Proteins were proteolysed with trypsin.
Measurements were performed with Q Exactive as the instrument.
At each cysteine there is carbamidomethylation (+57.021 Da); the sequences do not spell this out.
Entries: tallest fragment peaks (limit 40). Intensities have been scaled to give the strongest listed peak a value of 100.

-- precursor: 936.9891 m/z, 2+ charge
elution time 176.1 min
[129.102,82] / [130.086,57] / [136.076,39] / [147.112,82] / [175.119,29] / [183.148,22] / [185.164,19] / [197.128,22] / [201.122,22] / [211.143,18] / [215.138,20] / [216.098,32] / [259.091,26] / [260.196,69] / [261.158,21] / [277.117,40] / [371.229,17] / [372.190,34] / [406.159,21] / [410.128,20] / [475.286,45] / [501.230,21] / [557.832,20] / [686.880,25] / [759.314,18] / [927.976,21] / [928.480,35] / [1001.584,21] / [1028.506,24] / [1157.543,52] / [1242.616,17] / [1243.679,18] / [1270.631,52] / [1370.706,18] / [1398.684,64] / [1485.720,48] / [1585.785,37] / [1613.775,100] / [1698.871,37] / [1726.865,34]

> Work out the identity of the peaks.
147.112 y1 +K
260.196 y2 +I
475.286 y4 +SQ
1001.584 y8
557.832 y9^2+ +I
686.880 y11^2+ +EE
372.190 b3 +(pyro)-QIF
501.230 b4 +E
759.314 b6 +EE
1028.506 b8 +IR
1157.543 b9 +E
1270.631 b10 +L
1398.684 b11 +Q
1485.720 b12 +S
1613.775 b13 +Q
1726.865 b14 +I
129.102 y1-H2O
130.086 y1-NH3
371.229 y3-NH3
197.128 a2
1585.785 a13
1698.871 a14
927.976 prec-H2O^2+
928.480 prec-NH3^2+
216.098 int. QS
259.091 int. EE
261.158 int. IF
277.117 int. FE
406.159 int. FEE

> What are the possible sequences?
(pyro)-QIFEEEIRELQSQIK (0.99)

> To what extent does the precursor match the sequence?
The calculated value is m/z 936.9887, and the resulting error is +0.4 ppm.

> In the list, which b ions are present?
b3, b4, b6, b8, b9, b10, b11, b12, b13 and b14.